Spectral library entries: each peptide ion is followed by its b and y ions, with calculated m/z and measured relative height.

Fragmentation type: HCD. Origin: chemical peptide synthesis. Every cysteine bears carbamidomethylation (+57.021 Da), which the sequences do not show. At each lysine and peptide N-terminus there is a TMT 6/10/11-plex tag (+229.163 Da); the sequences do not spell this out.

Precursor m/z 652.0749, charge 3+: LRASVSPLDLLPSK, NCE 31
    mz=280.684, int=26, id=y(3)²⁺
    mz=337.226, int=3, id=y(4)²⁺
    mz=376.276, int=6, id=y(1)
    mz=422.266, int=2, id=b(6)²⁺
    mz=463.308, int=8, id=y(2)
    mz=470.793, int=1, id=b(7)²⁺
    mz=527.335, int=5, id=b(8)²⁺
    mz=560.361, int=100, id=y(3)
    mz=584.848, int=73, id=b(9)²⁺
    mz=641.390, int=78, id=b(10)²⁺
    mz=673.445, int=9, id=y(4)
    mz=697.932, int=55, id=b(11)²⁺
    mz=786.529, int=6, id=y(5)
    mz=843.525, int=2, id=b(6)
    mz=901.556, int=3, id=y(6)
    mz=1053.662, int=1, id=b(8)
    mz=1168.689, int=9, id=b(9)
    mz=1281.773, int=8, id=b(10)
    mz=1394.857, int=8, id=b(11)

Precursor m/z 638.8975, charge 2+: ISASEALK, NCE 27
    mz=343.254, int=100, id=b(1)
    mz=376.276, int=72, id=y(1)
    mz=430.286, int=34, id=b(2)
    mz=489.360, int=23, id=y(2)
    mz=501.323, int=32, id=b(3)
    mz=560.397, int=33, id=y(3)
    mz=588.355, int=15, id=b(4)
    mz=689.440, int=14, id=y(4)
    mz=717.398, int=32, id=b(5)
    mz=776.472, int=23, id=y(5)
    mz=788.435, int=25, id=b(6)
    mz=847.509, int=23, id=y(6)
    mz=901.519, int=25, id=b(7)
    mz=934.541, int=93, id=y(7)

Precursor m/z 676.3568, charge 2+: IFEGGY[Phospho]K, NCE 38
    mz=343.254, int=100, id=b(1)
    mz=367.178, int=2, id=y(4)²⁺
    mz=376.276, int=25, id=y(1)
    mz=490.323, int=34, id=b(2)
    mz=505.233, int=1, id=y(6)²⁺
    mz=619.365, int=41, id=b(3)
    mz=733.348, int=47, id=y(4)
    mz=862.391, int=8, id=y(5)
    mz=976.438, int=5, id=b(6)
    mz=1009.459, int=40, id=y(6)

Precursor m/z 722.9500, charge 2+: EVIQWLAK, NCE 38
    mz=359.213, int=95, id=b(1)
    mz=376.276, int=63, id=y(1)
    mz=447.313, int=73, id=y(2)
    mz=458.281, int=100, id=b(2)
    mz=560.397, int=53, id=y(3)
    mz=571.365, int=66, id=b(3)
    mz=699.424, int=81, id=b(4)
    mz=746.476, int=51, id=y(4)
    mz=874.535, int=33, id=y(5)
    mz=885.503, int=40, id=b(5)
    mz=987.619, int=27, id=y(6)
    mz=998.587, int=27, id=b(6)
    mz=1069.624, int=16, id=b(7)
    mz=1086.687, int=13, id=y(7)

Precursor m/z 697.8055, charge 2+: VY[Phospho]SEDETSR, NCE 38
    mz=175.119, int=89, id=y(1)
    mz=262.151, int=16, id=y(2)
    mz=329.239, int=44, id=b(1)
    mz=363.199, int=39, id=y(3)
    mz=492.241, int=100, id=y(4)
    mz=572.268, int=19, id=b(2)
    mz=607.268, int=22, id=y(5)
    mz=659.300, int=13, id=b(3)
    mz=736.311, int=6, id=y(6)
    mz=788.343, int=23, id=b(4)
    mz=903.370, int=96, id=b(5)
    mz=1032.412, int=39, id=b(6)
    mz=1066.372, int=22, id=y(8)

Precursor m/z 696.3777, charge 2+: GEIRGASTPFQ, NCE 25
    mz=147.076, int=33, id=y(1)
    mz=391.198, int=100, id=y(3)
    mz=416.234, int=33, id=b(2)
    mz=623.343, int=100, id=b(10)²⁺

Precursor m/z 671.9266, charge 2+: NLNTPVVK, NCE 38
    mz=344.213, int=67, id=b(1)
    mz=376.276, int=73, id=y(1)
    mz=457.297, int=37, id=b(2)
    mz=475.344, int=35, id=y(2)
    mz=571.340, int=50, id=b(3)
    mz=574.413, int=8, id=y(3)
    mz=671.465, int=100, id=y(4)
    mz=772.513, int=43, id=y(5)
    mz=868.509, int=21, id=b(6)
    mz=886.556, int=19, id=y(6)
    mz=967.577, int=16, id=b(7)
    mz=999.640, int=10, id=y(7)

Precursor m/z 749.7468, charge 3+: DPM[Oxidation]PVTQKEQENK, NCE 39
    mz=345.197, int=100, id=b(1)
    mz=376.276, int=11, id=y(1)
    mz=442.250, int=7, id=b(2)
    mz=490.319, int=15, id=y(2)
    mz=589.285, int=6, id=b(3)
    mz=617.364, int=7, id=y(6)²⁺
    mz=619.361, int=7, id=y(3)
    mz=681.393, int=8, id=y(7)²⁺
    mz=686.389, int=2, id=b(8)²⁺
    mz=731.917, int=11, id=y(8)²⁺
    mz=747.420, int=10, id=y(4)
    mz=781.451, int=2, id=y(9)²⁺
    mz=829.978, int=27, id=y(10)²⁺
    mz=876.462, int=9, id=y(5)
    mz=952.022, int=2, id=y(12)²⁺
    mz=1233.720, int=2, id=y(6)

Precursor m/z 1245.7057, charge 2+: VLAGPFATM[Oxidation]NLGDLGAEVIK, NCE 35
    mz=329.239, int=87, id=b(1)
    mz=376.276, int=100, id=y(1)
    mz=442.323, int=92, id=b(2)
    mz=489.360, int=51, id=y(2)
    mz=513.360, int=98, id=b(3)
    mz=570.381, int=65, id=b(4)
    mz=588.428, int=42, id=y(3)
    mz=667.434, int=4, id=b(5)
    mz=717.471, int=25, id=y(4)
    mz=788.508, int=17, id=y(5)
    mz=814.502, int=38, id=b(6)
    mz=845.529, int=50, id=y(6)
    mz=885.540, int=48, id=b(7)
    mz=958.613, int=86, id=y(7)
    mz=961.019, int=4, id=y(16)²⁺
    mz=986.587, int=33, id=b(8)
    mz=989.529, int=3, id=y(17)²⁺
    mz=1073.640, int=17, id=y(8)
    mz=1081.590, int=1, id=y(19)²⁺
    mz=1130.662, int=57, id=y(9)
    mz=1133.623, int=6, id=b(9)
    mz=1243.746, int=20, id=y(10)
    mz=1247.666, int=8, id=b(10)
    mz=1357.789, int=21, id=y(11)
    mz=1360.750, int=8, id=b(11)
    mz=1417.771, int=2, id=b(12)
    mz=1504.824, int=5, id=y(12)
    mz=1532.798, int=10, id=b(13)
    mz=1605.872, int=6, id=y(13)
    mz=1645.882, int=3, id=b(14)
    mz=1676.909, int=5, id=y(14)
    mz=1702.904, int=3, id=b(15)
    mz=1773.941, int=2, id=b(16)
    mz=1902.983, int=3, id=b(17)
    mz=1921.030, int=3, id=y(16)
    mz=1978.052, int=5, id=y(17)

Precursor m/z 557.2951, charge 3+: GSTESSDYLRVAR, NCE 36
    mz=175.119, int=26, id=y(1)
    mz=246.156, int=5, id=y(2)
    mz=251.166, int=1, id=y(4)²⁺
    mz=287.192, int=3, id=b(1)
    mz=307.708, int=2, id=y(5)²⁺
    mz=345.224, int=12, id=y(3)
    mz=374.224, int=5, id=b(2)
    mz=389.240, int=100, id=y(6)²⁺
    mz=446.754, int=3, id=y(7)²⁺
    mz=475.271, int=16, id=b(3)
    mz=490.270, int=1, id=y(8)²⁺
    mz=533.786, int=20, id=y(9)²⁺
    mz=598.307, int=1, id=y(10)²⁺
    mz=604.314, int=28, id=b(4)
    mz=648.831, int=3, id=y(11)²⁺
    mz=663.330, int=12, id=b(10)²⁺
    mz=691.346, int=10, id=b(5)
    mz=692.347, int=6, id=y(12)²⁺
    mz=712.865, int=5, id=b(11)²⁺
    mz=748.383, int=17, id=b(12)²⁺
    mz=777.473, int=4, id=y(6)
    mz=893.405, int=55, id=b(7)
    mz=1056.468, int=6, id=b(8)
    mz=1066.564, int=1, id=y(9)
    mz=1169.552, int=1, id=b(9)

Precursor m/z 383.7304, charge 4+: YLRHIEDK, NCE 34
    mz=246.155, int=2, id=y(2)²⁺
    mz=267.164, int=10, id=b(4)³⁺
    mz=331.713, int=57, id=b(3)²⁺
    mz=347.873, int=7, id=b(6)³⁺
    mz=367.218, int=2, id=y(4)²⁺
    mz=376.276, int=42, id=y(1)
    mz=400.242, int=100, id=b(4)²⁺
    mz=435.748, int=1, id=y(5)²⁺
    mz=456.784, int=15, id=b(5)²⁺
    mz=491.303, int=45, id=y(2)
    mz=506.318, int=6, id=b(2)
    mz=513.798, int=4, id=y(6)²⁺
    mz=521.306, int=4, id=b(6)²⁺
    mz=570.340, int=3, id=y(7)²⁺
    mz=578.819, int=3, id=b(7)²⁺
    mz=620.345, int=22, id=y(3)
    mz=662.419, int=6, id=b(3)
    mz=733.429, int=2, id=y(4)

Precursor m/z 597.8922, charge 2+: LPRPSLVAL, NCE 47
    mz=132.102, int=27, id=y(1)
    mz=203.139, int=20, id=y(2)
    mz=302.207, int=2, id=y(3)
    mz=343.254, int=100, id=b(1)
    mz=347.234, int=7, id=b(4)²⁺
    mz=390.750, int=21, id=b(5)²⁺
    mz=447.292, int=14, id=b(6)²⁺
    mz=496.826, int=9, id=b(7)²⁺
    mz=532.345, int=3, id=b(8)²⁺
    mz=596.408, int=3, id=b(3)
    mz=599.376, int=4, id=y(6)
    mz=755.477, int=2, id=y(7)
    mz=780.493, int=3, id=b(5)
    mz=852.530, int=20, id=y(8)
    mz=893.577, int=4, id=b(6)
    mz=992.645, int=2, id=b(7)

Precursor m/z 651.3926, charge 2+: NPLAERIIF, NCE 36
    mz=166.086, int=4, id=y(1)
    mz=279.170, int=5, id=y(2)
    mz=344.213, int=71, id=b(1)
    mz=441.266, int=7, id=b(2)
    mz=455.769, int=62, id=b(6)²⁺
    mz=512.311, int=19, id=b(7)²⁺
    mz=548.355, int=18, id=y(4)
    mz=554.350, int=29, id=b(3)
    mz=568.853, int=23, id=b(8)²⁺
    mz=625.387, int=33, id=b(4)
    mz=677.398, int=5, id=y(5)
    mz=748.435, int=13, id=y(6)
    mz=754.430, int=22, id=b(5)
    mz=861.519, int=8, id=y(7)
    mz=910.531, int=1, id=b(6)
    mz=958.572, int=100, id=y(8)